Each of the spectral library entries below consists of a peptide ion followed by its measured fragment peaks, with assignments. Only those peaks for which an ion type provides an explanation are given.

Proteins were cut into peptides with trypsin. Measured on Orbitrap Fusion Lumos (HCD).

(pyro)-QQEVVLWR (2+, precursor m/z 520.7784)
102.055 0.05 <imm E>; 175.119 0.25 <y1>; 212.103 0.09 <a2>; 240.097 0.44 <b2>; 344.171 0.08 <y2-NH3>
352.113 0.14 <b3-NH3>; 361.198 0.35 <y2>; 369.140 0.73 <b3>; 440.214 0.14 <a4>; 468.208 0.29 <b4>
474.281 0.79 <y3>; 567.278 0.11 <b5>; 573.350 1.00 <y4>; 672.419 0.24 <y5>; 801.462 0.23 <y6>
Estimated confidence: confident, 99%